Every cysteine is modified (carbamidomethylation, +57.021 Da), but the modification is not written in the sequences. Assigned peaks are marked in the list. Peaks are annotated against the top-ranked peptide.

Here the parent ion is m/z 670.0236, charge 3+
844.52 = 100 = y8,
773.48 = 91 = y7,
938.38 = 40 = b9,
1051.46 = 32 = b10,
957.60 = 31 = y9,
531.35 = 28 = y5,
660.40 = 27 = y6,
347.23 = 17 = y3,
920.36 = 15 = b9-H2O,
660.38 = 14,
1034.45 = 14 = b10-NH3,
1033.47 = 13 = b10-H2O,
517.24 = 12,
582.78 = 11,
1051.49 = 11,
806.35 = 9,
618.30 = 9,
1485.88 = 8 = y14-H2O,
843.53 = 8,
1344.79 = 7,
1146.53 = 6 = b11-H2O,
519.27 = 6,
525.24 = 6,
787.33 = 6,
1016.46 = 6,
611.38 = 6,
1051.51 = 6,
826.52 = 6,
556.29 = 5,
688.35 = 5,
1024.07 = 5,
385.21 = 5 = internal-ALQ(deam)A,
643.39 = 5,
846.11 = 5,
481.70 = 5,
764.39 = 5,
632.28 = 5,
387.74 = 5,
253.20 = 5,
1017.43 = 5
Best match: SDSNTTFANLIALQ(deam)ALTVK
ID confidence: strong, 90%
Other possibilities: none
Mods: deamidation on Q14
Chemical formula: C88H146N22O31
Precursor mass error: -1.7 ppm
Explained intensity: 71%
Backbone bonds with an ion: 7 of 18
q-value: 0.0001
Order not shown by the fragments: S1-N9, A15-L16, T17-K19

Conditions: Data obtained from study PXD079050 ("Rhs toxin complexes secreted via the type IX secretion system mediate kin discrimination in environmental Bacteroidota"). This one is from Chryseobacterium nematophagum. Recorded for this sample: material: culture supernatant (secreted proteins); genotype: wild type; time: overnight culture; extract: TCA precipitation. Enzyme: trypsin. These spectra were measured on timsTOF HT.